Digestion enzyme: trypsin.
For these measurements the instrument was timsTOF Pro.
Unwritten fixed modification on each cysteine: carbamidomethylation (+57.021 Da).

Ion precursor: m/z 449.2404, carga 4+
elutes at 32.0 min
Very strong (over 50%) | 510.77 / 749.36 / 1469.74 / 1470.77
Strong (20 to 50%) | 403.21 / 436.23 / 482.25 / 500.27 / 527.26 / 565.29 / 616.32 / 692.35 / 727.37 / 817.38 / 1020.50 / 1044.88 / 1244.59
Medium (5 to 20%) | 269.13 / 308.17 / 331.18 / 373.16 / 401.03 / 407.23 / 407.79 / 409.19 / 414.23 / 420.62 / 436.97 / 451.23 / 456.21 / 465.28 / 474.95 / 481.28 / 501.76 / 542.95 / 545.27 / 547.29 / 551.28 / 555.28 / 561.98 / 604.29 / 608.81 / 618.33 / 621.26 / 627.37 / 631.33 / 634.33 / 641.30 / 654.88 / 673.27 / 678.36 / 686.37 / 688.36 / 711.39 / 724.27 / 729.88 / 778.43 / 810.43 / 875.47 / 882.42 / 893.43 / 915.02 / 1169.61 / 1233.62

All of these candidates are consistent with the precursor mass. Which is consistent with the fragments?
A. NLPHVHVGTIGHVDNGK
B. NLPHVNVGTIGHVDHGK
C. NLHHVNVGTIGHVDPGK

Option B: NLPHVNVGTIGHVDHGK. Matching b and y ions: 2 for A, 10 for B and 1 for C.

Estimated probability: 99%
Peak labels: 308.17: int(IGH), 456.21: y4, 482.25: y9++, 501.76: y10-H2O++, 510.77: y10++, 547.29: int(PHVNV), 551.28: y11-H2O++, 555.28: y5, 608.81: y12-NH3++, 692.35: y6, 727.37: b14++, 749.36: y7, 1020.50: y10, 1233.62: y12, 1469.74: y14